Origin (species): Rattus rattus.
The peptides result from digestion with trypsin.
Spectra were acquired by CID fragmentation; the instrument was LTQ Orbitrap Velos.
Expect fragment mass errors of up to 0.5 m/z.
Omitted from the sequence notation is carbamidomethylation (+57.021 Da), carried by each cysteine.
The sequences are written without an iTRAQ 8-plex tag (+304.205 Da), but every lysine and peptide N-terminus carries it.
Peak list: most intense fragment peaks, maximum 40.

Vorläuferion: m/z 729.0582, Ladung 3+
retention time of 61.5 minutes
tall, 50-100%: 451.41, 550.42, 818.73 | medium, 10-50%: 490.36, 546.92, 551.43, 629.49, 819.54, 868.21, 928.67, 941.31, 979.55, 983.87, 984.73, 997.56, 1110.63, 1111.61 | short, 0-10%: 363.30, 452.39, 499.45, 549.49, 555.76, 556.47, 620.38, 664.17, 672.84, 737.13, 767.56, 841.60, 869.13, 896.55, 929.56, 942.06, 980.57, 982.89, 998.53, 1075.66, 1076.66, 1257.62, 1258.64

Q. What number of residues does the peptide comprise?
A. Residues: 13.

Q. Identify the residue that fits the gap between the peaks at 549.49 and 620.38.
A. The match is alanine (A): gap 70.89, residue mass 71.04.

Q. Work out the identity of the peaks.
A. y1 +K (451.41) | y2 +V (550.42) | y4 +QY (841.60) | y5 +S (928.67) | y6 +F (1075.66) | b2 +DE (549.49) | b3 +A (620.38) | b4 +F (767.56) | b5 +E (896.55) | b6 +T (997.56) | b6++ (499.45) | b7 +I (1110.63) | b7++ (555.76) | b8 +F (1257.62) | b8++ (629.49) | b9++ +S (672.84) | b10++ +Q (737.13) | b11++ +Y (818.73) | b12++ +V (868.21) | b6-H2O (979.55) | b6-H2O++ (490.36) | b7-H2O++ (546.92) | y1 isotope (452.39) | y2 isotope (551.43) | y5 isotope (929.56) | b6-H2O isotope (980.57) | b6 isotope (998.53) | y6 isotope (1076.66) | b7 isotope (1111.61) | b8 isotope (1258.64)

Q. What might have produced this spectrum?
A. DEAFETIFSQYVK
Confidence: very high, 99%

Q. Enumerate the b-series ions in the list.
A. b2, b3, b4, b5, b6, b7, b8, b9, b10, b11 and b12.

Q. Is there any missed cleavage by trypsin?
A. No, none.

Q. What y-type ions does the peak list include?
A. y1, y2, y4, y5 and y6.